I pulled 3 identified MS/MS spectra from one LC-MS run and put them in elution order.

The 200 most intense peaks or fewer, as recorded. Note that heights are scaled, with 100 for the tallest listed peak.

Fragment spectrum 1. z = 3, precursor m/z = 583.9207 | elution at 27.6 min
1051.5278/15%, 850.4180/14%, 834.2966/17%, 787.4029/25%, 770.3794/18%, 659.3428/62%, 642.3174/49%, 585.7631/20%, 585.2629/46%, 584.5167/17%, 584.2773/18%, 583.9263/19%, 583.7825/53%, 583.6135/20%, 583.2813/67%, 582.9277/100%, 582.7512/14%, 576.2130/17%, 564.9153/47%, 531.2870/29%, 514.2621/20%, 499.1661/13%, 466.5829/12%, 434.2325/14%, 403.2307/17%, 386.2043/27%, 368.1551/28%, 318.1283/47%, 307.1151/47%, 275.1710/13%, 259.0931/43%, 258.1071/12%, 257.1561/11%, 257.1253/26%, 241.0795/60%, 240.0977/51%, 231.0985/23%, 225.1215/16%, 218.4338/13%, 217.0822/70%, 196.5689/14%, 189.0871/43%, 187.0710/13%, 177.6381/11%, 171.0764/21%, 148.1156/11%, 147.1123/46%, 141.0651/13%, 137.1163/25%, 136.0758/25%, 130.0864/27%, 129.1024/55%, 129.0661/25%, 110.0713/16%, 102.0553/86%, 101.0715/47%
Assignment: TDTEEEEEQQQQQK, 0.99
Annotation:
- immonium Q, 101.0715
- immonium E, 102.0553
- y1-H2O, 129.1024
- y1-NH3, 130.0864
- y1, 147.1123
- y1 isotope, 148.1156
- a2, 189.0871
- b2, 217.0822
- y2, 275.1710
- b3, 318.1283
- y3-NH3, 386.2043
- y3, 403.2307
- y4-NH3, 514.2621
- y4, 531.2870
- b5, 576.2130
- y5-NH3, 642.3174
- y5, 659.3428
- y6-NH3, 770.3794
- y6, 787.4029
- b7, 834.2966

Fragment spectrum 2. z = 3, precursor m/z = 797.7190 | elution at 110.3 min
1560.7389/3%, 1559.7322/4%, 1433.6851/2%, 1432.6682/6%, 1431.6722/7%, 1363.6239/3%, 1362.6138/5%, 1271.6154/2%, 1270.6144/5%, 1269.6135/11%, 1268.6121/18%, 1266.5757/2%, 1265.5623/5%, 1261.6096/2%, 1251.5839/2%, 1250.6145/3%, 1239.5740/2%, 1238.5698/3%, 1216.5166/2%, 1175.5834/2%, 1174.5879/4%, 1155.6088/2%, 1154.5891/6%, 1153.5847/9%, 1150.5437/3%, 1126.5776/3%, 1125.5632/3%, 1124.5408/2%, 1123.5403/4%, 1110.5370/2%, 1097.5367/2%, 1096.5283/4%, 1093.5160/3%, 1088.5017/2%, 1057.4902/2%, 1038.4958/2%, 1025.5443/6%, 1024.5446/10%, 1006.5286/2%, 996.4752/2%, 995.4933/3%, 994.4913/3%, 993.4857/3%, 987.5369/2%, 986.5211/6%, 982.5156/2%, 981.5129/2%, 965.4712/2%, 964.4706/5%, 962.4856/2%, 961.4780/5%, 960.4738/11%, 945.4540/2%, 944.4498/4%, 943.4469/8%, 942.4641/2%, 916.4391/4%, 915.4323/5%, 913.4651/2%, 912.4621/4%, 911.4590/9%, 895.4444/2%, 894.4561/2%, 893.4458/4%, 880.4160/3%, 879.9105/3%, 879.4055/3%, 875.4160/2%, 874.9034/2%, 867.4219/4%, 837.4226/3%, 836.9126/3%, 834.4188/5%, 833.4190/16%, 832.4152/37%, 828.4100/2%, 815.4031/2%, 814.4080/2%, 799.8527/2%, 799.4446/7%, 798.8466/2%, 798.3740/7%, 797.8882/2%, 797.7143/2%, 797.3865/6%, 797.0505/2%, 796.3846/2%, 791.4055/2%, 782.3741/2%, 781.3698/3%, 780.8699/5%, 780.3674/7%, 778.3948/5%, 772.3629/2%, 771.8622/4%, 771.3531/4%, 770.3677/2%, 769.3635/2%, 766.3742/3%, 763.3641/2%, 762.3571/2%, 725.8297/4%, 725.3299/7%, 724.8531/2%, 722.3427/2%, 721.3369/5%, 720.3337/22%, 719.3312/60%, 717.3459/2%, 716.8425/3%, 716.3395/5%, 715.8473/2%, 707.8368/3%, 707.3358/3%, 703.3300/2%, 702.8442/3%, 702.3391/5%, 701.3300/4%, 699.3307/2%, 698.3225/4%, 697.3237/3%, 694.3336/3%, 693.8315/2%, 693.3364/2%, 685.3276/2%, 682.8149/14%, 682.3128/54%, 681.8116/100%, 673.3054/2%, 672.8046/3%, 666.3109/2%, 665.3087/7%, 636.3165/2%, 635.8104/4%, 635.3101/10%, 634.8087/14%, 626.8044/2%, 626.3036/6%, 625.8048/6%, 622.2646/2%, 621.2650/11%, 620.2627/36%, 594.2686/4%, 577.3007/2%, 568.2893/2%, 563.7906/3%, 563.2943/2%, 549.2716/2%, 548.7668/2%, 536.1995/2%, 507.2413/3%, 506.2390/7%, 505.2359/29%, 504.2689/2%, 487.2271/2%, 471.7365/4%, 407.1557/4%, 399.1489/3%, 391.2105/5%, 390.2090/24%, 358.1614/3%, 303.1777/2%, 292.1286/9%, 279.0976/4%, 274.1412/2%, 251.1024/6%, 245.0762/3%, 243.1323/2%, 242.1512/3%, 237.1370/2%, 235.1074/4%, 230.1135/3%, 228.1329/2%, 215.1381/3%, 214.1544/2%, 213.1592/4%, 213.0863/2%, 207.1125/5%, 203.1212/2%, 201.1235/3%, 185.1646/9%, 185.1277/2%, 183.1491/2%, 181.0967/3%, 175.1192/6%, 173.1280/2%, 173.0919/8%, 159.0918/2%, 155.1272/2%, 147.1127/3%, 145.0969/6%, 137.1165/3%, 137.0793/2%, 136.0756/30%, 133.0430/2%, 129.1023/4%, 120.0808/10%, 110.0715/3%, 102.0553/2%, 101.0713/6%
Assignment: TATQTGHTLLEDYQIVDN(deam)SQR, 0.99
Annotation:
- immonium Q, 101.0713
- immonium E, 102.0553
- immonium H, 110.0715
- immonium Y, 136.0756
- immonium Y isotope, 137.0793
- a2, 145.0969
- b2, 173.0919
- y1, 175.1192
- int IV-CO, 185.1646
- int IV, 213.1592
- int QI-CO, 214.1544
- int TL, 215.1381
- int TQ, 230.1135
- int QI, 242.1512
- int LE, 243.1323
- int ED, 245.0762
- int DY-CO, 251.1024
- b3, 274.1412
- int DY, 279.0976
- int YQ, 292.1286
- y2, 303.1777
- int LED, 358.1614
- y3, 390.2090
- y3 isotope, 391.2105
- int DYQ, 407.1557
- y8-H2O^2, 471.7365
- y4-H2O, 487.2271
- y4, 505.2359
- y4 isotope, 506.2390
- y4 2nd isotope, 507.2413
- int EDYQ, 536.1995
- b11-H2O^2, 568.2893
- b11^2, 577.3007
- y5, 620.2627
- y5 isotope, 621.2650
- y5 2nd isotope, 622.2646
- b12-H2O^2, 625.8048
- b12-H2O^2 isotope, 626.3036
- b12-H2O^2 2nd isotope, 626.8044
- b12^2, 634.8087
- b12^2 isotope, 635.3101
- b12^2 2nd isotope, 635.8104
- b12^2 3rd isotope, 636.3165
- b7, 697.3237
- b13-H2O^2, 707.3358
- b13-H2O^2 isotope, 707.8368
- b13^2, 716.3395
- b13^2 isotope, 716.8425
- b13^2 2nd isotope, 717.3459
- y6, 719.3312
- y6 isotope, 720.3337
- y6 2nd isotope, 721.3369
- y6 3rd isotope, 722.3427
- b14^2, 780.3674
- b14^2 isotope, 780.8699
- b14^2 2nd isotope, 781.3698
- precursor^3, 797.7143
- y7-H2O, 814.4080
- y7, 832.4152
- y7 isotope, 833.4190
- y7 2nd isotope, 834.4188
- b15^2, 836.9126
- b9-H2O, 893.4458
- b9-H2O isotope, 894.4561
- b9, 911.4590
- b9 isotope, 912.4621
- b9 2nd isotope, 913.4651
- y8-H2O, 942.4641
- y8-NH3, 943.4469
- y8-NH3 isotope, 944.4498
- y8-NH3 2nd isotope, 945.4540
- y8, 960.4738
- y8 isotope, 961.4780
- y8 2nd isotope, 962.4856
- b10-H2O, 1006.5286
- b10, 1024.5446
- b10 isotope, 1025.5443
- y9, 1123.5403
- y9 isotope, 1124.5408
- b11, 1153.5847
- b11 isotope, 1154.5891
- y10, 1238.5698
- y10 isotope, 1239.5740
- b12-NH3, 1251.5839
- b12, 1268.6121
- b12 isotope, 1269.6135
- b12 2nd isotope, 1270.6144
- b12 3rd isotope, 1271.6154
- b13, 1431.6722
- b13 isotope, 1432.6682
- b14, 1559.7322
- b14 isotope, 1560.7389

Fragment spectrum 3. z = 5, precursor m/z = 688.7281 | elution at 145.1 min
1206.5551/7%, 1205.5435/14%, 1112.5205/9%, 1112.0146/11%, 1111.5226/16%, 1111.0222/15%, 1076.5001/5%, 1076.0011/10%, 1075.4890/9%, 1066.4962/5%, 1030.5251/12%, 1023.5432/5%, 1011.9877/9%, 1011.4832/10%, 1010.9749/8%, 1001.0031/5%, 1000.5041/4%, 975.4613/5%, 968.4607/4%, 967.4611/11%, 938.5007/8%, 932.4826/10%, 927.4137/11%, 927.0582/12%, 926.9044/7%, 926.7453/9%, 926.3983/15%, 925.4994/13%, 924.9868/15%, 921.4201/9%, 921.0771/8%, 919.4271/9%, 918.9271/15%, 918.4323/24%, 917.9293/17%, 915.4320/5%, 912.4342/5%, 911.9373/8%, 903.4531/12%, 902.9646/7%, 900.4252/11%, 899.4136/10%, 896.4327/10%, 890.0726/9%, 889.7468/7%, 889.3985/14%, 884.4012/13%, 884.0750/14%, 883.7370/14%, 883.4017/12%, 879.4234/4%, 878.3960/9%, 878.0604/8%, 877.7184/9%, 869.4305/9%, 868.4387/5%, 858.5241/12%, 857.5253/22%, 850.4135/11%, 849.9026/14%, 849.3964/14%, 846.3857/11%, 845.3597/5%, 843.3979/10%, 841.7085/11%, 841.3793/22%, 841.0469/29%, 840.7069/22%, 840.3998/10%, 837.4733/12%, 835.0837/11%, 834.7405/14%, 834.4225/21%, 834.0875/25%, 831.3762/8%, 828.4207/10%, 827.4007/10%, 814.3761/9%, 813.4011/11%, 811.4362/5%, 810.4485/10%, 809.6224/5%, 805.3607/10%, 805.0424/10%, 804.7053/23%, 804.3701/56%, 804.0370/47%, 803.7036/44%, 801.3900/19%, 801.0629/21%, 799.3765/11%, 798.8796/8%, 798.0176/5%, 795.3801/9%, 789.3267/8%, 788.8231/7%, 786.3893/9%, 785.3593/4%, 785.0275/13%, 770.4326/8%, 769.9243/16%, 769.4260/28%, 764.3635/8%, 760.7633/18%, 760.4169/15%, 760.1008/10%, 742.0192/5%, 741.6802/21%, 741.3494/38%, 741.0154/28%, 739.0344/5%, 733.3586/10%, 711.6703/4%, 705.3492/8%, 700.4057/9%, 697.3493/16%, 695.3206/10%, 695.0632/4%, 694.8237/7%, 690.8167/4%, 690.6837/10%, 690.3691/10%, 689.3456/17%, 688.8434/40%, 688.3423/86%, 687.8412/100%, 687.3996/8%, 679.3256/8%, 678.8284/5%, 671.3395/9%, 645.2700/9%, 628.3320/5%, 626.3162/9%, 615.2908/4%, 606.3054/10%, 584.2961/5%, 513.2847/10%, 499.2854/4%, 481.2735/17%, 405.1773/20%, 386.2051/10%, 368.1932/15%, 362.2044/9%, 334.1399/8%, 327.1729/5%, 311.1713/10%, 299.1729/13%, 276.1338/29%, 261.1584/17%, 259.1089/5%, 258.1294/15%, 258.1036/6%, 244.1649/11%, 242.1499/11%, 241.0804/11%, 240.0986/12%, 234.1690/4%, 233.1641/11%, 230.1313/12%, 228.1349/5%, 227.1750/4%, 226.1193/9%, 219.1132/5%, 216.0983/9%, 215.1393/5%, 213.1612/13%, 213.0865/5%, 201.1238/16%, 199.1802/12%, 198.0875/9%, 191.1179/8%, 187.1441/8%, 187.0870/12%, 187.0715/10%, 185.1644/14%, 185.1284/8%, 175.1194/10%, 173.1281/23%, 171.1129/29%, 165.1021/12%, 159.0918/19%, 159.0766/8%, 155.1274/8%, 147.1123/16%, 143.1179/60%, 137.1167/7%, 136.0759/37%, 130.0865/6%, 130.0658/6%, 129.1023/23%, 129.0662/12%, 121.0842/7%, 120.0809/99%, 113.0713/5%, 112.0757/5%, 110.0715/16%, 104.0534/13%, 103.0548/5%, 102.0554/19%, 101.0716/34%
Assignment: GLQSIFQEQGMAESVHTWQDHGYLATYTNK, 0.99
Annotation:
- immonium Q, 101.0716
- immonium E, 102.0554
- immonium M, 104.0534
- immonium H, 110.0715
- immonium F, 120.0809
- immonium F isotope, 121.0842
- y1-H2O, 129.1023
- y1-NH3, 130.0865
- immonium Y, 136.0759
- a2, 143.1179
- y1, 147.1123
- immonium W, 159.0918
- b2, 171.1129
- y2, 261.1584
- b3, 299.1729
- y3, 362.2044
- b4-H2O, 368.1932
- b4, 386.2051
- int FQE, 405.1773
- b5-H2O, 481.2735
- b5, 499.2854
- y10^2, 584.2961
- y5, 626.3162
- y6, 697.3493
- y19^3, 741.0154
- y19^3 isotope, 741.3494
- y19^3 2nd isotope, 741.6802
- y19^3 3rd isotope, 742.0192
- y13^2, 798.8796
- y13^2 isotope, 799.3765
- y21^3, 803.7036
- y21^3 isotope, 804.0370
- y21^3 2nd isotope, 804.3701
- y21^3 3rd isotope, 804.7053
- y7, 810.4485
- y14-H2O^2, 840.3998
- y22^3, 846.3857
- y14^2, 849.3964
- y14^2 isotope, 849.9026
- y23^3, 889.3985
- b8, 903.4531
- y15^2, 917.9293
- y15^2 isotope, 918.4323
- y15^2 2nd isotope, 918.9271
- y15^2 3rd isotope, 919.4271
- y16^2, 967.4611
- y17^2, 1010.9749
- y17^2 isotope, 1011.4832
- y17^2 2nd isotope, 1011.9877
- y9, 1030.5251
- y18-H2O^2, 1066.4962
- y18^2, 1075.4890
- y19^2, 1111.0222
- y19^2 isotope, 1111.5226
- y19^2 2nd isotope, 1112.0146
- y19^2 3rd isotope, 1112.5205
- b21^2, 1205.5435

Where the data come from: Taxon: Homo sapiens. Sample conditions: material: prostate tissue, FFPE radical prostatectomy; extract: whole cell protein extract, FASP digest; method: super-SILAC spike-in, SAX fractionation, Q Exactive. The enzyme used for digestion was trypsin. The spectra were recorded with HCD fragmentation.